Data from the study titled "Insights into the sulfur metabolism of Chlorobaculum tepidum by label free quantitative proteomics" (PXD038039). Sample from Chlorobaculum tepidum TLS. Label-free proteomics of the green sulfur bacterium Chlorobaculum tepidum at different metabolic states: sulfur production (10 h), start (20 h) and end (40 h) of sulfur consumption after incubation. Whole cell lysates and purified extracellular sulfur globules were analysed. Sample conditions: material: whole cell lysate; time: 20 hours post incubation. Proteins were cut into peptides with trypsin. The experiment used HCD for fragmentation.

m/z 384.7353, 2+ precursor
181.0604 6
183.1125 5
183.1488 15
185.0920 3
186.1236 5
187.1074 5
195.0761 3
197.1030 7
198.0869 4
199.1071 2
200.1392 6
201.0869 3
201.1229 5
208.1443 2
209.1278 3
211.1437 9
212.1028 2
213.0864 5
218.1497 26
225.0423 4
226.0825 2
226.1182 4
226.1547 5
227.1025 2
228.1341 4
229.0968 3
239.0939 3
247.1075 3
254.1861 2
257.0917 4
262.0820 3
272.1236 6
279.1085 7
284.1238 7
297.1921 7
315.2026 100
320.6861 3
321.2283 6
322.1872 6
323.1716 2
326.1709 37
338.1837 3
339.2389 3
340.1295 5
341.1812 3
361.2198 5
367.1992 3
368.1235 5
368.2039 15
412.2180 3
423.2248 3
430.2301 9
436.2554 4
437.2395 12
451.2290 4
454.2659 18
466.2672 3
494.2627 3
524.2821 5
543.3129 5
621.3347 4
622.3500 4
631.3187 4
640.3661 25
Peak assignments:
| m/z | ion |
|---|---|
| 183.15 | int PL-CO |
| 185.09 | int DP-CO |
| 200.14 | y(2)-H2O |
| 201.12 | y(2)-NH3 |
| 208.14 | b(2)-H2O |
| 209.13 | b(2)-NH3 |
| 211.14 | int PL |
| 213.09 | int DP |
| 218.15 | y(2) |
| 226.15 | b(2) |
| 284.12 | int DPA |
| 297.19 | y(3)-H2O |
| 315.20 | y(3) |
| 320.69 | y(6) 2+ |
| 321.23 | b(3)-H2O |
| 326.17 | int PLD |
| 339.24 | b(3) |
| 412.22 | y(4)-H2O |
| 423.22 | int PLDP |
| 430.23 | y(4) |
| 436.26 | b(4)-H2O |
| 437.24 | b(4)-NH3 |
| 454.27 | b(4) |
| 494.26 | int PLDPA |
| 543.31 | y(5) |
| 622.35 | b(6) |
| 640.37 | y(6) |
Peptide call: KPLDPAK
Match probability: 99%
Mass error: +2.5 ppm
Matched intensity: 68%
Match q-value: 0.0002
Taxon: Chlorobaculum tepidum
Order not shown by the fragments: none